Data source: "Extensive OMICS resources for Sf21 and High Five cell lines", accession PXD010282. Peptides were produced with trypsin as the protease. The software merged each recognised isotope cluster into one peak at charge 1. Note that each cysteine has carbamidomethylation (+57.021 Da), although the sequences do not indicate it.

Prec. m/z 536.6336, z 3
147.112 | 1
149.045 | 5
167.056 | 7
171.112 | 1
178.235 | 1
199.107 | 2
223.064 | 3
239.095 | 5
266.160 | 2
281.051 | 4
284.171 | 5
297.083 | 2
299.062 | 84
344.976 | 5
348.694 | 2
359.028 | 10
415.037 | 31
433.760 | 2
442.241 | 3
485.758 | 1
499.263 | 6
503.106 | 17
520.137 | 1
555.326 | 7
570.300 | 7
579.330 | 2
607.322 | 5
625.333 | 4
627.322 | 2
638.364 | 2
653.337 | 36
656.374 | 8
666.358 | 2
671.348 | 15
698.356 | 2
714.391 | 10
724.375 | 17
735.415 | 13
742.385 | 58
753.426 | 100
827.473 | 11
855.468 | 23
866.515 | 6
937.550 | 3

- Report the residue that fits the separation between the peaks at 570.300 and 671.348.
  The gap comes to 101.048. The residue that fits is threonine (T), residue mass 101.048.

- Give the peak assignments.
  {"y1 +K": 147.11, "y2 +H": 284.17, "y4 +SA": 442.24, "y5 +L": 555.33, "y6 +T": 656.37, "y7 +P": 753.43, "y8 +L": 866.52, "y8(2+)": 433.76, "y9 +A": 937.55, "b5": 499.26, "b6 +A": 570.30, "b7 +T": 671.35, "b8 +A": 742.39, "b9 +L": 855.47, "y2-H2O": 266.16, "y6-H2O": 638.36, "y7-H2O": 735.42, "b7-H2O": 653.34, "b8-H2O": 724.38, "a8": 714.39, "a9": 827.47, "internal PT-CO": 171.11, "internal PT": 199.11, "internal PTLSAH": 607.32}

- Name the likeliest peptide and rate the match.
  RAAAEATALPTLSAHK
Posterior probability: 99%